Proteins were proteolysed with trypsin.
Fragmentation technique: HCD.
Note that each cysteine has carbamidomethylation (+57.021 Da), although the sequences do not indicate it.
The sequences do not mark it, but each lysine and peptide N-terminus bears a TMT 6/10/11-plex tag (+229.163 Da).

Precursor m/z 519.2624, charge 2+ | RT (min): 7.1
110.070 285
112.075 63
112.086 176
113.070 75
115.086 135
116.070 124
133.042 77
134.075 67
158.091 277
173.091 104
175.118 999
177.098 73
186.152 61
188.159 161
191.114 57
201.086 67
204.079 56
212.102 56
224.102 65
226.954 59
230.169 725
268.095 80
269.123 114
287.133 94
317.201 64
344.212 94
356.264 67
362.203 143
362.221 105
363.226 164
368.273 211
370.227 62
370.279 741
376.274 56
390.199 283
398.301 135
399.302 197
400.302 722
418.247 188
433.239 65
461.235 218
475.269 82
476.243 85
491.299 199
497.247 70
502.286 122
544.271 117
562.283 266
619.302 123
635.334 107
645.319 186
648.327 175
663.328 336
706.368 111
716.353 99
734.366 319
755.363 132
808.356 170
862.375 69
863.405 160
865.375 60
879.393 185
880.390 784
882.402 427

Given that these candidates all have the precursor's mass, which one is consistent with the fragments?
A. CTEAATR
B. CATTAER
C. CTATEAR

The answer is B.

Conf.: almost certain
Assigned peaks:
mz,ion
175.118,y1
476.243,y4
648.327,y6
390.199,b1
461.235,b2
562.283,b3
663.328,b4
734.366,b5
863.405,b6
158.091,y1-NH3
287.133,y2-NH3
544.271,b3-H2O
645.319,b4-H2O
716.353,b5-H2O
362.203,a1
433.239,a2
635.334,a4
706.368,a5
112.086,immonium R-NH3
133.042,immonium C(cam)
230.169,intact tag